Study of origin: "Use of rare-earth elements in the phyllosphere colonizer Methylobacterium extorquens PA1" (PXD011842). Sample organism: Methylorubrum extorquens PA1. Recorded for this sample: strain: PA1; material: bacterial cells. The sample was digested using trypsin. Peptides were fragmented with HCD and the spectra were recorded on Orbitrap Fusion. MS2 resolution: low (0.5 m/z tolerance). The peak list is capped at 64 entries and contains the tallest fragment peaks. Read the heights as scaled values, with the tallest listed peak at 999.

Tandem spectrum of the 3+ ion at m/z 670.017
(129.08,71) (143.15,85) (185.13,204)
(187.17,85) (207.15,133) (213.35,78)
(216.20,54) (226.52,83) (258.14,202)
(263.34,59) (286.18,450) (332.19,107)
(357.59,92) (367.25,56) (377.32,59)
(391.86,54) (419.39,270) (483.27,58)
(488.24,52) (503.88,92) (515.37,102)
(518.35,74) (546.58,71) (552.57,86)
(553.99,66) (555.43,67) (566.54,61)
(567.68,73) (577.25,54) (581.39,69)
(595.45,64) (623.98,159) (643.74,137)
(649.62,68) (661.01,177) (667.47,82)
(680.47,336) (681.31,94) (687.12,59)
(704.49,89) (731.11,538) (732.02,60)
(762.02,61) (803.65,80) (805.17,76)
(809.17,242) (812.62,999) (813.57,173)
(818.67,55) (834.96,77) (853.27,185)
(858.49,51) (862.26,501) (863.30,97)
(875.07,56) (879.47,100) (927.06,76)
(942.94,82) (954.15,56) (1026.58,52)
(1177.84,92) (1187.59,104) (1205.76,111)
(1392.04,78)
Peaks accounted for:
332.19 → y3
419.39 → y4
518.35 → y5
488.24 → y10++
566.54 → y11++
623.98 → y12++
680.47 → y13++
731.11 → y14++
812.62 → y15++
862.26 → y16++
286.18 → b3
567.68 → b10++
129.08 → y1-H2O
803.65 → y15-H2O++
853.27 → y16-H2O++
367.25 → b4-H2O
258.14 → a3
Best match: N[+0.9840]GIVYTLDRTDGALVSANK
Certainty: 0.98
Lower-ranked matches: none found
PTMs: deamidation on N1
Formula: C86H142N24O31
Monoisotopic mass: 2007.0273 Da
Intensity explained: 51%
Bonds covered: 11 of 18
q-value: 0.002
Precursor neutral mass: 2007.029 Da
Order taken from the database: N1-I3, D11-L14, A17-K19